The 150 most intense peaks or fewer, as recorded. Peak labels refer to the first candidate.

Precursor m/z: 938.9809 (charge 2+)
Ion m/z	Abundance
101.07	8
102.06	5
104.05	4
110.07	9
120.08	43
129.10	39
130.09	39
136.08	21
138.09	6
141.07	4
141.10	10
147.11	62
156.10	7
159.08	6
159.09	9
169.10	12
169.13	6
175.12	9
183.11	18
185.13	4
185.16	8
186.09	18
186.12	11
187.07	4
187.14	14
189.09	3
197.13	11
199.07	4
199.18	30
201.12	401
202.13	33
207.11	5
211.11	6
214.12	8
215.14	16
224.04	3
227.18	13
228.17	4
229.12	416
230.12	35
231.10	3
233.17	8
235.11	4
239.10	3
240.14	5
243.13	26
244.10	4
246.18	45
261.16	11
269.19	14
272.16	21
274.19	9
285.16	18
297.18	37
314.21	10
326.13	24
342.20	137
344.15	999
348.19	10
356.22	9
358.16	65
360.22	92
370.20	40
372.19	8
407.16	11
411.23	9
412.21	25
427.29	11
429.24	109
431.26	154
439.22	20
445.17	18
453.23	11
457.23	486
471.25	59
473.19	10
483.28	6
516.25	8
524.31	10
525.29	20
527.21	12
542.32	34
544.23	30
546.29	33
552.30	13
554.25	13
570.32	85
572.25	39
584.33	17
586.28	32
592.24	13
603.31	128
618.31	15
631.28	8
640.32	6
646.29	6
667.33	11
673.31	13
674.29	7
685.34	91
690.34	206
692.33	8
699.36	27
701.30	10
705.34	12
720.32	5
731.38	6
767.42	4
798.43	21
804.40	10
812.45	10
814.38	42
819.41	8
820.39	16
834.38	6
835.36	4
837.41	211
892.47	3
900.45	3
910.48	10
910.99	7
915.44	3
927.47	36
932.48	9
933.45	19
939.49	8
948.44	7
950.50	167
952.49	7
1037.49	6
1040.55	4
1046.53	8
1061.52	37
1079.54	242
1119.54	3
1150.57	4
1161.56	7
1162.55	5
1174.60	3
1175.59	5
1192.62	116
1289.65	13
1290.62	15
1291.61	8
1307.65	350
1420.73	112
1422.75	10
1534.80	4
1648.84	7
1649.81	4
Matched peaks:
imm. E: 102.06
imm. F: 120.08
y1-H2O: 129.10
y1-NH3: 130.09
y1: 147.11
DA-CO internal: 159.08
AN internal: 186.09
NV-CO internal: 186.12
DA internal: 187.07
LI-CO internal: 199.18
a2: 201.12
a2+i: 202.13
FS-CO internal: 207.11
b2-H2O: 211.11
NV internal: 214.12
IE-CO internal: 215.14
LI internal: 227.18
y2-H2O: 228.17
b2: 229.12
b2+i: 230.12
LF-CO internal: 233.17
FS internal: 235.11
IE internal: 243.13
GDA internal: 244.10
y2: 246.18
LF internal: 261.16
ANV internal: 285.16
b3-H2O: 326.13
IDL internal: 342.20
b3: 344.15
LFS internal: 348.19
IEL internal: 356.22
DIE internal: 358.16
y3: 360.22
FSGD internal: 407.16
a4: 429.24
y4: 431.26
b4-H2O: 439.22
b4: 457.23
IDIE internal: 471.25
a5: 542.32
y5: 546.29
b5-H2O: 552.30
b5: 570.32
y6: 603.31
b6-H2O: 667.33
y7-NH3: 673.31
b6: 685.34
y7: 690.34
b7: 798.43
y8-NH3: 820.39
y8: 837.41
b8: 927.47
y9-H2O: 932.48
y9: 950.50
b9: 1040.55
y10-H2O: 1061.52
y10: 1079.54
y11-H2O: 1174.60
y11-NH3: 1175.59
y11: 1192.62
y12-H2O: 1289.65
y12-NH3: 1290.62
y12: 1307.65
y13: 1420.73
y15: 1648.84
Candidate peptides:
1) DIDLIDIELFSGDANVK [secure, 99%]
Share of listed intensity explained: 86%
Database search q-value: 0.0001
Protein match: 3-dehydroquinate dehydratase (aroD, P35146)
Position in protein: 109-125
Taxon: Bacillus subtilis

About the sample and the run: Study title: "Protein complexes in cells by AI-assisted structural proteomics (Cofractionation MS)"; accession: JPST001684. Biological source: Bacillus subtilis subsp. subtilis str. 168. Recorded for this sample: strain: 168. For digestion, trypsin was used. Spectra from Q Exactive.